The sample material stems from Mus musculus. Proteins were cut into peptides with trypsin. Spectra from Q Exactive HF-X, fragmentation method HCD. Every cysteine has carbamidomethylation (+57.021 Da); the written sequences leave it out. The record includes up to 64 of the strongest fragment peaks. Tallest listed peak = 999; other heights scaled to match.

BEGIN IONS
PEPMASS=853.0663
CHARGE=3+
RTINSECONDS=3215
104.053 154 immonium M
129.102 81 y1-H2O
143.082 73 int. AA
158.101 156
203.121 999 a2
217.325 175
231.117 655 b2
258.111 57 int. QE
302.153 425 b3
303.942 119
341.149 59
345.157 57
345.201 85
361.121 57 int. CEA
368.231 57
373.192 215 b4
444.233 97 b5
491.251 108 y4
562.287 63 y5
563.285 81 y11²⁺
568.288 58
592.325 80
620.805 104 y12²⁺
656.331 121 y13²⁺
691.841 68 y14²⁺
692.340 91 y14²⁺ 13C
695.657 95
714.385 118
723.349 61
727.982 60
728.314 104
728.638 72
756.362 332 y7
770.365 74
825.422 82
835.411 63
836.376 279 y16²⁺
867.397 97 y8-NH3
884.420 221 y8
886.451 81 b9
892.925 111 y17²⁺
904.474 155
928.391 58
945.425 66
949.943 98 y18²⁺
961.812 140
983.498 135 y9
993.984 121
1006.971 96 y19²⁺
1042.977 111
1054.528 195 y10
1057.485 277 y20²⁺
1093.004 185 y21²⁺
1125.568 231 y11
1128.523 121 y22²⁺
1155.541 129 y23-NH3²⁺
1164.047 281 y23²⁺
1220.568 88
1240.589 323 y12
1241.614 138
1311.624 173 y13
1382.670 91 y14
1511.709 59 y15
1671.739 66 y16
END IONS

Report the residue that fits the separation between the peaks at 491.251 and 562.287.
For a gap of 71.036, the match is alanine (A), with residue mass 71.037.

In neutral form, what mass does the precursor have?
It comes to 2556.177 Da, via (m/z − 1.00728) × 3.

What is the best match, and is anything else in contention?
MVAAATNNLCEAAN(deam)AAVQGHASQEK - almost certain, 99%

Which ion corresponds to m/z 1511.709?
The annotation at m/z 1511.709 is y15, which stands for the last 15 residues (EAANAAVQGHASQEK), charge 1+.